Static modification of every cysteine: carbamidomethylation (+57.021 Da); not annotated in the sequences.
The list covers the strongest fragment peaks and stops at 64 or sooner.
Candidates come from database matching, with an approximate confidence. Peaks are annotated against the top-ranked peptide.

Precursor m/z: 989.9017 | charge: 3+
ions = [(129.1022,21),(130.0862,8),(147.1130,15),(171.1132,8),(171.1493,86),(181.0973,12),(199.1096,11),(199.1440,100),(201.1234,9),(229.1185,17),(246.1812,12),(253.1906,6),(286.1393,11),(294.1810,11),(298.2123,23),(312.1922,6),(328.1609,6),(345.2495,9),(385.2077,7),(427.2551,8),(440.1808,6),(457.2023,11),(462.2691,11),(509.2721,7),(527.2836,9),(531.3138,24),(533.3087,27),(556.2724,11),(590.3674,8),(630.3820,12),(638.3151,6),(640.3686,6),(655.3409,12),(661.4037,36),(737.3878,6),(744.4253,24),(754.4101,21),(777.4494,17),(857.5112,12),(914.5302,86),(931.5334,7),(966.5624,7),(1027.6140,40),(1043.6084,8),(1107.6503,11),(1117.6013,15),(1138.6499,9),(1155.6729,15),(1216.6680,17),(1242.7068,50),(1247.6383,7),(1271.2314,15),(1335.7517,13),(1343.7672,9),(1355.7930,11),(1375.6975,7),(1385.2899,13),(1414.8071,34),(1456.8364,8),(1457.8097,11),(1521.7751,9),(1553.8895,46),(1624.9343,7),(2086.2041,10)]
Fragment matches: 147.1130: y1, 246.1812: y2, 345.2495: y3, 531.3138: y5, 630.3820: y6, 744.4253: y7, 857.5112: y8, 914.5302: y9, 1027.6140: y10, 1155.6729: y11, 1242.7068: y12, 1355.7930: y13, 1456.8364: y14, 1553.8895: y15, 777.4494: y15^2, 1624.9343: y16, 966.5624: y19^2, 2086.2041: y21, 1043.6084: y21^2, 1107.6503: y22^2, 1271.2314: y26^2, 1335.7517: y27^2, 1385.2899: y28^2, 199.1440: b2, 298.2123: b3, 427.2551: b4, 655.3409: b7, 754.4101: b8, 1343.7672: b14, 1414.8071: b15, 129.1022: y1-H2O, 130.0862: y1-NH3, 1138.6499: y11-NH3, 638.3151: b7-NH3, 737.3878: b8-NH3, 171.1493: a2, 171.1132: int LG, 181.0973: int PT-H2O, 199.1096: int PT, 201.1234: int LS, 229.1185: int VE, 286.1393: int VEG, 294.1810: int PTL-H2O, 312.1922: int PTL, 328.1609: int GGNV, 385.2077: int VVEG, 462.2691: int PGPPL, 527.2836: int PTLSQ, 533.3087: int PGPPLA, 640.3686: int PTLSQL
Sequences that fit:
1. VVVEGGNVKPGPPLAPTLSQLGLNVGEVVK (secure)
Mods: none | Molecular formula: C134H227N35O40 | Stretches of unproven order: G5-N7, P10-G11, P12-L14, G26-E27

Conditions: Experimental condition: organism: Metallosphaera javensis; material: whole cells; treatment: none (host monoculture). Proteolysis was carried out with trypsin. Setup: Orbitrap Exploris 480, HCD.